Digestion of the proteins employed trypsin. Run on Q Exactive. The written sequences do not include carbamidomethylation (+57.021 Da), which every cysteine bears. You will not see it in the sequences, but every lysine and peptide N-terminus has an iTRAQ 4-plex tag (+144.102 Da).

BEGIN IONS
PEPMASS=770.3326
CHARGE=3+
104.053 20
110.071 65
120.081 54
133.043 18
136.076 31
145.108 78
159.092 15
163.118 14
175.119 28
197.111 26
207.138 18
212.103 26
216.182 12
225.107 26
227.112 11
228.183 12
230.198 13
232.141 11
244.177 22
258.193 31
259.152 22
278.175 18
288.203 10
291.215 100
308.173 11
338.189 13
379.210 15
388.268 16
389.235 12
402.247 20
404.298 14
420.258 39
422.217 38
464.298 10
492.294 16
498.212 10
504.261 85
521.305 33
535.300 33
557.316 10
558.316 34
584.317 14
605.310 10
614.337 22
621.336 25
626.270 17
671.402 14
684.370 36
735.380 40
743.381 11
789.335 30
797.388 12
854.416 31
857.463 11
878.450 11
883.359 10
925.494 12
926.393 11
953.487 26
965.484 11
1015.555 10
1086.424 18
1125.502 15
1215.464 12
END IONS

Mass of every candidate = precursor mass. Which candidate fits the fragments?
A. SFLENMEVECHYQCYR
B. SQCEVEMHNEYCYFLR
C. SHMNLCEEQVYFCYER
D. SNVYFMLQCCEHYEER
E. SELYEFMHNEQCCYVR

Choice A (SFLENMEVECHYQCYR).

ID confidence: firm
Annotated peaks:
  104.053 M immonium
  110.071 H immonium
  120.081 F immonium
  133.043 C(cam) immonium
  136.076 Y immonium
  145.108 cleaved tag
  175.119 y1
  232.141 b1
  379.210 b2
  464.298 a3
  492.294 b3
  498.212 y3
  621.336 b4
  626.270 y4
  735.380 b5
  789.335 y5
  926.393 y6
  1086.424 y7
  1215.464 y8